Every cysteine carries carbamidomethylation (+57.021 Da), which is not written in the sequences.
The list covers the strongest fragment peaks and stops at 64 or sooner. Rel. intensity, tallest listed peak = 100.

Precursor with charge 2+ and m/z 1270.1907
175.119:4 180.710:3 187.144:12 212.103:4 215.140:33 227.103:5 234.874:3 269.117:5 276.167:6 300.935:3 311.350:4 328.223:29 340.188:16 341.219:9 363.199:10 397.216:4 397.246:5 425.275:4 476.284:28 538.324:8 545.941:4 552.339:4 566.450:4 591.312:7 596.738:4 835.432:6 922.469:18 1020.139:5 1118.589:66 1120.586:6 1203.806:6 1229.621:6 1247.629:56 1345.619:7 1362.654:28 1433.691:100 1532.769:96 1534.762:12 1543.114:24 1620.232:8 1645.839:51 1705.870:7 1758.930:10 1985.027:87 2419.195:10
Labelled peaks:
y1 175.12
a2 187.14
int NP 212.10
b2 215.14
int PE 227.10
y2 276.17
b3 328.22
int PEI 340.19
int ILN 341.22
y3 363.20
y4 476.28
b5-NH3 538.32
int PEIIV 552.34
y5 591.31
y7 835.43
y8 922.47
y10 1118.59
y11-H2O 1229.62
y11 1247.63
y12-NH3 1345.62
y12 1362.65
y13 1433.69
y14 1532.77
y15 1645.84
y16 1758.93
y18 1985.03
Peptide matches:
* TLILNPEIIVADEPVSMIDLSTR 65%
* TLILNPELIVADEPVSMIDLSTR 30%
These differ only by I and L, which have the same mass.
Observed mass: 2538.367 Da

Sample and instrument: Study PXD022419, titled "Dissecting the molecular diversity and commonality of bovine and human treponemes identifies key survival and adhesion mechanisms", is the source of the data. The sample: organism: Treponema phagedenis; material: cell pellet. The proteins underwent trypsin digestion. Tandem mass spectra were obtained on Q Exactive.